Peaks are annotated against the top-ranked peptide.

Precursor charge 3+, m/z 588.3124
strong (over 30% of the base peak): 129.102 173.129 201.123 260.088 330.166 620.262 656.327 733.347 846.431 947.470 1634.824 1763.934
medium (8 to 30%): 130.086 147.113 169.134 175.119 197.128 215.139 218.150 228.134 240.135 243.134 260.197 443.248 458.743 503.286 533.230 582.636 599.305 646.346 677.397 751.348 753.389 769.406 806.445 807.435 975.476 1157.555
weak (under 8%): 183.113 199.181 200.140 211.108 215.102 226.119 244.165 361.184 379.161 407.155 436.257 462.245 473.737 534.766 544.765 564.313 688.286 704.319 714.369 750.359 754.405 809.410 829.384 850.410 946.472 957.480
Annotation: y_1-18 129.102, y_1-17 130.086, y_1 147.113, y_3^2 183.113, y_2-18 200.140, y_2-17 201.123, y_2 218.150, b_2-18 240.135, y_4 436.257, b_9-18^2 534.766, y_5 564.313, p-17^3 582.636, y_11^2 646.346, y_6 677.397, b_6 714.369, y_13^2 753.389, y_7 806.445, y_14-17^2 809.410, b_7 829.384, b_8 957.480, y_14 1634.824
Best hit: KEDVLEDKELQAFAK
Est. probability: 0.99
PTMs: none | Chemical formula: C78H127N19O27 | Precursor error: +0.3 ppm | Share of listed intensity explained: 30% | Bonds covered: 12 of 14

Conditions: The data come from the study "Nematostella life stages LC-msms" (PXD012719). Taxon: Nematostella vectensis. The digesting enzyme was trypsin. Run on Q Exactive. Multiply charged fragments may be listed at their singly charged m/z, since the data were charge-deconvoluted.